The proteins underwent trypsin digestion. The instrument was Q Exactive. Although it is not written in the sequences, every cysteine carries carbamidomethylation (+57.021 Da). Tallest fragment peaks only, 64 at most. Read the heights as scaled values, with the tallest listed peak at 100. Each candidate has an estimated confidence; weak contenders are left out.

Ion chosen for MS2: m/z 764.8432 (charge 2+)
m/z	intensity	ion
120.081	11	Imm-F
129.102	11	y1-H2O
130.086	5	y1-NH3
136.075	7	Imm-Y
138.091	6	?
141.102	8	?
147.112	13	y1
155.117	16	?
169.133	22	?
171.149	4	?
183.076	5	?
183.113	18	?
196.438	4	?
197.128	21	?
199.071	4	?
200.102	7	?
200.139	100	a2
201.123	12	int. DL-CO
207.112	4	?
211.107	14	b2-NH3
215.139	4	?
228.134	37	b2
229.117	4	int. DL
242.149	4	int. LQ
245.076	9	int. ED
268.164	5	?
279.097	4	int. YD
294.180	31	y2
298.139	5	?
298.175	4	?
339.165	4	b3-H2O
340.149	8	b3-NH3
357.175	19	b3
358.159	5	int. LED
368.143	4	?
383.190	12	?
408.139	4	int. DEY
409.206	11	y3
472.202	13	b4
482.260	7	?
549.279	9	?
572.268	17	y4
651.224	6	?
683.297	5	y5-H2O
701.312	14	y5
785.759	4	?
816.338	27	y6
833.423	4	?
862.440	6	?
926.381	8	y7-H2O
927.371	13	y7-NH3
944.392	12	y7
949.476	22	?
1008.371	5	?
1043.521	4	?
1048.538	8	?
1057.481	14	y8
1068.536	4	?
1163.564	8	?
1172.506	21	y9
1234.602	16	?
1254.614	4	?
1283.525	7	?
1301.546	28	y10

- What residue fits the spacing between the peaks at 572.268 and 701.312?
  Observed difference: 129.044. Matching residue: glutamate (E). Residue mass: 129.043.

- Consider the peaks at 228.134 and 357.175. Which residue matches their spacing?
  The residue matching the gap of 129.041 is glutamate (E), residue mass 129.043.

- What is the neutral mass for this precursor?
  1527.672 Da, i.e. (m/z − 1.00728) × 2.

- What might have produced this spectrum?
  NLEDLQDEYDFK
Reliability: high
Looks chimeric with: VPVADVSVVDLTCR (2+), giving b2 197.128, b5 482.260, y4 549.279, y7 862.440, y8 949.476, y9 1048.538, y10 1163.564, y11 1234.602